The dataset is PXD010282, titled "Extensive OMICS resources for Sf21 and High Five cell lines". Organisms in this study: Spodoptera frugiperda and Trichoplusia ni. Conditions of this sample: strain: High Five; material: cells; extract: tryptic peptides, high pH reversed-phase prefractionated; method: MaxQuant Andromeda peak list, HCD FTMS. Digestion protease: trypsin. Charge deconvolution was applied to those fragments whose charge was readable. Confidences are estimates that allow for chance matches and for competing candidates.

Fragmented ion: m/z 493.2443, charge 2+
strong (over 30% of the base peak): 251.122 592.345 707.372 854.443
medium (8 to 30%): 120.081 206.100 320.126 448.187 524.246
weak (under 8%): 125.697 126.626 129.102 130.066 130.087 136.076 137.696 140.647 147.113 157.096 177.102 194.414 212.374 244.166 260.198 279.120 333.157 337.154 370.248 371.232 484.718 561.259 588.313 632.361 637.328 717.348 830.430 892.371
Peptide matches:
#1 MFDGFQLK, 0.98
Chemical formula: C46H68N10O12S
Monoisotopic mass: 984.4739 Da
Precursor error: +0.2 ppm
Share of listed intensity explained: 78%
Neutral mass: 984.474 Da
Order not shown by the fragments: G4-Q6
Interpreted peaks:
147.113: y1
260.198: y2
592.345: y5
707.372: y6
854.443: y7
279.120: b2
129.102: y1-H2O
130.087: y1-NH3
370.248: y3-H2O
371.232: y3-NH3
251.122: a2
320.126: internal FDG
333.157: internal GFQ
448.187: internal DGFQ
120.081: immonium F